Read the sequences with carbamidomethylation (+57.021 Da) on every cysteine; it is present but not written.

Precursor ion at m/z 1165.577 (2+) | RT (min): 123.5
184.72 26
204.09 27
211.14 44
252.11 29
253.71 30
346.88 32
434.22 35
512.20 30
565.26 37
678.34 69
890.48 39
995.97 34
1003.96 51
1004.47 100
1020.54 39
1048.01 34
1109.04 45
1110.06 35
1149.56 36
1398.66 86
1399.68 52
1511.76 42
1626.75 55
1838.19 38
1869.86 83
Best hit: IPIHNEDITYDELVLMMQR (99%)
Theoretical neutral mass: 2329.1446 Da
Intensity explained: 59%
Cleavages seen: 10 of 18
Protein: Protein TFG (TFG, Q92734)
Location: 24-42
Organism: Homo sapiens
Precursor neutral mass: 2329.139 Da
Ions assigned:
211.14,b2
252.11,int HN
434.22,y3
565.26,y4
678.34,y5
890.48,y7
1003.96,y16^2
1004.47,y16^2 13C
1109.04,y18^2
1398.66,y11
1511.76,y12
1869.86,y15

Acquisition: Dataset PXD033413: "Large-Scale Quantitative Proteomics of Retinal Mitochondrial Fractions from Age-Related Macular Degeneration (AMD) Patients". Sample origin: Homo sapiens. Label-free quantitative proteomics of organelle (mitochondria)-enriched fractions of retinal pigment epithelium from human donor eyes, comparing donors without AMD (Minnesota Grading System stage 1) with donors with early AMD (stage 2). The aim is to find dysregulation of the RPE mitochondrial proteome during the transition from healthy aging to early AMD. Experimental condition: material: retinal pigment epithelium, organelle-enriched fraction; clinical group: no AMD (Minnesota Grading System stage 1). Proteolytic enzyme: trypsin. Which instrument? Orbitrap Fusion Lumos.